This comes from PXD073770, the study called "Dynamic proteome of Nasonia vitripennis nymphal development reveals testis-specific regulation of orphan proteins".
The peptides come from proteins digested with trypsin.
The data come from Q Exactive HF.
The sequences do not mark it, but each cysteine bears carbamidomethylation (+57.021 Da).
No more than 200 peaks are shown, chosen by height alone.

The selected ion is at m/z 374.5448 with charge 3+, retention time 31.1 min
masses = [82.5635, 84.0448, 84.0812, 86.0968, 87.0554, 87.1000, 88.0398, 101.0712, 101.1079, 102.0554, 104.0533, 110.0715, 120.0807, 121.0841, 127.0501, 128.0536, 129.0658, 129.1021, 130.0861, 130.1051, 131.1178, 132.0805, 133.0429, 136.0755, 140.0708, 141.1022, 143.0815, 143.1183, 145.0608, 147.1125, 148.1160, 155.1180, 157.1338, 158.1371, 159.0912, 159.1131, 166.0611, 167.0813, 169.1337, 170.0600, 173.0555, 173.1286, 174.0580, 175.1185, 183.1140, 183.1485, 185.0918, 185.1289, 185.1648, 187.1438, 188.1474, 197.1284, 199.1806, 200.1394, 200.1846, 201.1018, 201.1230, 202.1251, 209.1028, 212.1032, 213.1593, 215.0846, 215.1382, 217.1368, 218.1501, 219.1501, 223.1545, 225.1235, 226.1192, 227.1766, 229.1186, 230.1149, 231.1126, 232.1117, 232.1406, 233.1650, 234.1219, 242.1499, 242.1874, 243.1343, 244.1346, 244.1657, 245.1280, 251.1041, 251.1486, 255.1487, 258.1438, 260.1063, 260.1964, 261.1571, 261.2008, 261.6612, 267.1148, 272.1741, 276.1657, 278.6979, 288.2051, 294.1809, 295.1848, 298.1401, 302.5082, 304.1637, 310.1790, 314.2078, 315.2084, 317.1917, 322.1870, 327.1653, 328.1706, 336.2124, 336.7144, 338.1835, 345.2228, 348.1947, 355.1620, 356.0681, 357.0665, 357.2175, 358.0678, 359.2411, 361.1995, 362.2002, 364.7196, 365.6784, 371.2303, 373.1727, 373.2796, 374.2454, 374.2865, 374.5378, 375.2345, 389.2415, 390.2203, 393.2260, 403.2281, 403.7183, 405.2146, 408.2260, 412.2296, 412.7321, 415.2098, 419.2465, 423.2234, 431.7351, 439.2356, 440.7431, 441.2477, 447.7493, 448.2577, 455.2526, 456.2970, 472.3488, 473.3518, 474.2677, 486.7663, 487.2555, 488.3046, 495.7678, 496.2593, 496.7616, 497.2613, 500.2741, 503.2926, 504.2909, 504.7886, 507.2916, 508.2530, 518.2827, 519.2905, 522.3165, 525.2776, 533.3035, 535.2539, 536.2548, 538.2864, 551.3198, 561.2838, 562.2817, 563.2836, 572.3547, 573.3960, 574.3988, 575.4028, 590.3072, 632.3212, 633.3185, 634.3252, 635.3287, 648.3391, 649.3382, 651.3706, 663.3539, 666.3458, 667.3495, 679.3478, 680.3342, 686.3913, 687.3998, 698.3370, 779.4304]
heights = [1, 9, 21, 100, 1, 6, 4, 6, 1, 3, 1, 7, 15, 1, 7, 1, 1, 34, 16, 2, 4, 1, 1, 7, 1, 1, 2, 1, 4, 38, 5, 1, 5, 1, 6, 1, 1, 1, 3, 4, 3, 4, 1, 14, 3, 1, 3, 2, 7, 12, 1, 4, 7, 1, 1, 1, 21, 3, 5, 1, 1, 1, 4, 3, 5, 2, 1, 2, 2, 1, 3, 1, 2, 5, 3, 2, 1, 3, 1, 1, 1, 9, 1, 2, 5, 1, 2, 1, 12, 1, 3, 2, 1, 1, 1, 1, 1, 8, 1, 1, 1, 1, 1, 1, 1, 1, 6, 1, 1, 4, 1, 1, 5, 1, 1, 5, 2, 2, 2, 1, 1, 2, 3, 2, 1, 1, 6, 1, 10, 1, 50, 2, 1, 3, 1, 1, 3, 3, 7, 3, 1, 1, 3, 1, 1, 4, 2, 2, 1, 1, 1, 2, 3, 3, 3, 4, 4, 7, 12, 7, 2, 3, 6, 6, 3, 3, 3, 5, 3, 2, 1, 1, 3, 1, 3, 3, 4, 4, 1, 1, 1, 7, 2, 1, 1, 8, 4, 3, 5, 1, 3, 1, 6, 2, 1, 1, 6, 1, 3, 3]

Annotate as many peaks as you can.
86.0968,imm L/I
147.1125,y1
129.1021,y1-H2O
84.0812,imm K-NH3
130.0861,y1-NH3
120.0807,imm F
496.2593,y8-NH3²⁺
84.0448,imm E-H2O
294.1809,y2
496.7616,y8-NH3²⁺ M+1
495.7678,y8-H2O²⁺
101.0712,imm Q
87.1000,imm L/I M+1
666.3458,y5
648.3391,y5-H2O
148.1160,y1 M+1
88.0398,imm D
440.7431,y7²⁺
423.2234,y3
551.3198,y4
405.2146,y3-H2O
779.4304,y6
242.1499,b2
102.0554,imm E
225.1235,b2-NH3
441.2477,y7²⁺ M+1
497.2613,y8-NH3²⁺ M+2
667.3495,y5 M+1
130.1051,y1-H2O M+1
101.1079,imm K
295.1848,y2 M+1
649.3382,y5-H2O M+1
533.3035,y4-H2O
276.1657,y4²⁺
355.1620,int. DKE-H2O
390.2203,y6²⁺
431.7351,y7-H2O²⁺
373.1727,int. DKE
121.0841,imm F M+1

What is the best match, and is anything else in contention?
1) IQTLDKEFK 99%
Looks chimeric with: ILAHNNLIGR (3+), giving y1 175.1185, b2 227.1766, y2 232.1406, y3 345.2228, y5 572.3547, b6 663.3539, y6 686.3913